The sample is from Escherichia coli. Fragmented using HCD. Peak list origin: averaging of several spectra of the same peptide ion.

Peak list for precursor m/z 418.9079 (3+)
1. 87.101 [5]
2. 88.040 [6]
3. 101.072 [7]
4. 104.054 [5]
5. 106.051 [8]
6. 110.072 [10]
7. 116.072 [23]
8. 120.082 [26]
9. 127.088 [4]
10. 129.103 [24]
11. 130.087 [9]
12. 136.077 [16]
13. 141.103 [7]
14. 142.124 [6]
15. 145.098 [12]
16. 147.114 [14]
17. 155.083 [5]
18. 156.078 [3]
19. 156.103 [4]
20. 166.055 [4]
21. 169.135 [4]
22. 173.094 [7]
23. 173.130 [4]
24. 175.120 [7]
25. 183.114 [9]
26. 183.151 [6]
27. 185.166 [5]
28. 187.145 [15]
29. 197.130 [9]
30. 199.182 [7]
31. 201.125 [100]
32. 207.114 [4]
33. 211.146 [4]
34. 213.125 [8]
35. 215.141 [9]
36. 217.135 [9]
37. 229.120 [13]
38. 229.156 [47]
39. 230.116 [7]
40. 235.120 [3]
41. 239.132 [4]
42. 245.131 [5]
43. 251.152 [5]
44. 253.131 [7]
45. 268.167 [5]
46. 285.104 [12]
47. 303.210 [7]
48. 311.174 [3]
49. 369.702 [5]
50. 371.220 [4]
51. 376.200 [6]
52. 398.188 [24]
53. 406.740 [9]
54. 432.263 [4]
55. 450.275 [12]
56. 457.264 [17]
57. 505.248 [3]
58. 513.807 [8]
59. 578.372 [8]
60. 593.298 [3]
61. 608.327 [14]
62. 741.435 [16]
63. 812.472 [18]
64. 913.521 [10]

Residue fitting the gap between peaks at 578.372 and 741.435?
The gap is 163.063, which matches tyrosine (Y), residue mass 163.063.

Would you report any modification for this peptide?
No.

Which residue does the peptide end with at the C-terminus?
K, that is, lysine.

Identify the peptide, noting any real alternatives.
DLLTAYKFGVK
Probability: 0.99

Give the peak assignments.
88.04 -> a1, 120.08 -> F immonium, 129.10 -> y1-18, 130.09 -> y1-17, 136.08 -> Y immonium, 145.10 -> internal TA-28, 147.11 -> y1, 155.08 -> internal TA-18, 173.09 -> internal TA, 187.15 -> internal LT-28, 197.13 -> internal LT-18, 201.13 -> a2, 215.14 -> internal LT, 229.12 -> b2, 229.16 -> y2-17, 371.22 -> y6^2+, 406.74 -> y7^2+, 432.26 -> y4-18, 450.28 -> y4, 457.26 -> y8^2+, 513.81 -> y9^2+, 578.37 -> y5, 741.44 -> y6, 812.47 -> y7, 913.52 -> y8

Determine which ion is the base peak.
The signal at m/z 201.125 corresponds to a2, namely the first 2 residues (DL), charge 1+, minus CO.